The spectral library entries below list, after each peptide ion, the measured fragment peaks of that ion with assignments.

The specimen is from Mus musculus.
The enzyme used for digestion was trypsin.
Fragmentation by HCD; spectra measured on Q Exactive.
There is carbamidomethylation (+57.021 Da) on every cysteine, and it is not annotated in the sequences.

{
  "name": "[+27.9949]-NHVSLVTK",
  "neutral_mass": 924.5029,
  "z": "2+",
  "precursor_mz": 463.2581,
  "MZ": [65.331, 72.081, 74.061, 84.081, 86.097, 88.040, 91.058, 92.017, 101.107, 102.055, 110.071, 116.071, 129.102, 130.086, 136.076, 143.082, 147.113, 161.092, 173.128, 175.119, 178.053, 185.092, 186.123, 189.087, 203.102, 208.009, 210.025, 226.020, 230.149, 236.004, 248.160, 252.109, 260.196, 262.093, 280.103, 347.229, 351.175, 359.028, 360.028, 361.026, 361.161, 379.172, 392.240, 397.230, 430.087, 432.234, 445.743, 448.195, 454.253, 466.203, 479.178, 526.245, 543.269, 547.345, 552.305, 561.277, 562.269, 579.285, 623.336, 635.316, 646.414, 678.351, 738.361, 839.405],
  "i": [6, 44, 27, 39, 30, 6, 5, 5, 7, 6, 38, 14, 65, 26, 6, 12, 62, 34, 5, 12, 20, 6, 13, 21, 22, 6, 6, 12, 18, 70, 64, 20, 12, 15, 70, 7, 5, 20, 36, 5, 11, 28, 18, 20, 30, 15, 12, 7, 100, 21, 5, 5, 10, 45, 6, 41, 5, 20, 14, 6, 35, 17, 42, 5],
  "assignment": ["", "Imm-V", "Imm-T", "Imm-K-17", "Imm-L/I", "", "", "", "Imm-K", "", "Imm-H", "", "y1-18", "y1-17", "", "", "y1", "", "", "", "", "", "", "", "", "", "", "", "y2-18", "", "y2", "a2", "", "b2-18", "b2", "y3", "a3", "", "", "", "b3-18", "b3", "y7^2+", "", "", "", "", "b4-18", "precursor-18^2+", "b4", "", "", "", "y5", "", "b5-18", "", "b5", "", "", "y6", "b6", "", ""]
}
Estimated confidence: 90%